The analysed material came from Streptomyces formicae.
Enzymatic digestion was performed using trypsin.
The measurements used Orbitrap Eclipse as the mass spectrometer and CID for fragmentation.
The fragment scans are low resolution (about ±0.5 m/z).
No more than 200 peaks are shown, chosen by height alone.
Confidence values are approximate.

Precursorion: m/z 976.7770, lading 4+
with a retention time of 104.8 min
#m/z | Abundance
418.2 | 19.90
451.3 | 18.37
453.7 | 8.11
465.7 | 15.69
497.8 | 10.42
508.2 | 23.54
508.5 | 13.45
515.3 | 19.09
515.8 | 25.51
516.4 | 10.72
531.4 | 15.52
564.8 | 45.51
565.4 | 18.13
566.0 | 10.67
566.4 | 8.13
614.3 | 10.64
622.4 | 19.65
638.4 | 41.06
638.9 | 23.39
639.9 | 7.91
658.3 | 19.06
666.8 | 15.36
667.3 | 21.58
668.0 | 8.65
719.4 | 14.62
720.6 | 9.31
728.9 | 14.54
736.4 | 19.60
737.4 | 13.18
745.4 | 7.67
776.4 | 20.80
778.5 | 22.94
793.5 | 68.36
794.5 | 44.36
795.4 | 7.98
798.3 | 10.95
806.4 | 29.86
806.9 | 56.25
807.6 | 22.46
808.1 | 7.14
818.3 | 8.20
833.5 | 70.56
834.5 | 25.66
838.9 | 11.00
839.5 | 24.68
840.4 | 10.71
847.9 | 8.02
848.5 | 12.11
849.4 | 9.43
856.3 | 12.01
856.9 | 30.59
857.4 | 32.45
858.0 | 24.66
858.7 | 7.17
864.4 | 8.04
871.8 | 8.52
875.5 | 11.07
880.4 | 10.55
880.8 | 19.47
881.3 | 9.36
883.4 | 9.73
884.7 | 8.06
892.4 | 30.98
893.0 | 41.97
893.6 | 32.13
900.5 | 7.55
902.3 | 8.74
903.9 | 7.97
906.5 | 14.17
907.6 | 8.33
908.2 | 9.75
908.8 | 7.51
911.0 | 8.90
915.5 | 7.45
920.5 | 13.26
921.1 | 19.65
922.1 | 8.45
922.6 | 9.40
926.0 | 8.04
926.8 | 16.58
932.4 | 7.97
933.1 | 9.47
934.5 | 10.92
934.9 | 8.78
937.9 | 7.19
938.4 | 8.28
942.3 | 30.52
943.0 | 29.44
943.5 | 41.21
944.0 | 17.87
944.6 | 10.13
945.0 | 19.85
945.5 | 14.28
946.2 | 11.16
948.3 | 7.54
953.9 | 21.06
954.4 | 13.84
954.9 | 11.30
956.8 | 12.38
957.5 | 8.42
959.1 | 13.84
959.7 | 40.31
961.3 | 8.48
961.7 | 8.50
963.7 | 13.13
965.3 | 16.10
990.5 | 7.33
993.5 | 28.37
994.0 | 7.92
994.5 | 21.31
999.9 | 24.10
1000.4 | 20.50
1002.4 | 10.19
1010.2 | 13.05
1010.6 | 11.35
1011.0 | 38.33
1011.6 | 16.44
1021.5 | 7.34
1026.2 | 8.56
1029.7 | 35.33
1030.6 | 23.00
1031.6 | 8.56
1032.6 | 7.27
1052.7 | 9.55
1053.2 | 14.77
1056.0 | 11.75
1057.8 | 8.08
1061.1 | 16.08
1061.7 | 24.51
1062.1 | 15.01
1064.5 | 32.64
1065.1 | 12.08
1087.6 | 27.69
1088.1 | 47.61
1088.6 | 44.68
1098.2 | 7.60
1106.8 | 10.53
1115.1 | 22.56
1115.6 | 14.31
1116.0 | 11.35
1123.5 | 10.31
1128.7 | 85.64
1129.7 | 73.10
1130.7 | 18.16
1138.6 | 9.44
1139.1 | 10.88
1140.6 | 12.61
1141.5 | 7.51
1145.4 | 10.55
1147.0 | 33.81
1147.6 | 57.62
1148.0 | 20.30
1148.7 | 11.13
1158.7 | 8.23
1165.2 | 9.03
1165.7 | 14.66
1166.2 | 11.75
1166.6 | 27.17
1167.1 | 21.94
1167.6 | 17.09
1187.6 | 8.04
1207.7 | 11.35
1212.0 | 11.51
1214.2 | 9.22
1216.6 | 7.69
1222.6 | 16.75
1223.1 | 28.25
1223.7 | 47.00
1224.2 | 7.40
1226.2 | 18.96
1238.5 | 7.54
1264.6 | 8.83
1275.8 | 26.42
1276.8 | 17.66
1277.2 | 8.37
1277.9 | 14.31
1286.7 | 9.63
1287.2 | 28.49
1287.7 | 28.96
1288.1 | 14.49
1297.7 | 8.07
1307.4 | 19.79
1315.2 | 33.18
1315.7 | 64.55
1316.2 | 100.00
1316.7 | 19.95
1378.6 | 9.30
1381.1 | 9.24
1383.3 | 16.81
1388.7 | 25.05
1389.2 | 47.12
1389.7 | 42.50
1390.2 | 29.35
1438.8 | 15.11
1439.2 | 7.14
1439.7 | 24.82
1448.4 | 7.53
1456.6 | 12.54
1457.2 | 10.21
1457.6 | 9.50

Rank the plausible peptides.
[+304.2071]-IISTNPVVFGQDTTEITATGVTDVFSLGNNGK[+304.2071] - 99%

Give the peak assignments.
b1 418.2, y1 451.3, y2 508.2, b2 531.4, y3 622.4, b4 or y4-NH3 719.4, y4 736.4, y5 793.5, y5 13C 794.5, b5 833.5, b5 13C 834.5, y14++ 856.9, y6 906.5, y6 13C 907.6, y16++ 943.5, y7 993.5, y17++ 999.9, b16++ 1011.0, b7 1029.7, b7 13C 1030.6, y18++ 1064.5, b8 1128.7, b8 13C 1129.7, y8 1140.6, y8 13C 1141.5, b19++ 1147.6, y20++ 1165.2, y21++ or y9-NH3 1222.6, b9 or b22++ 1275.8, y22++ 1286.7, y23++ 1315.7, y24++ 1389.2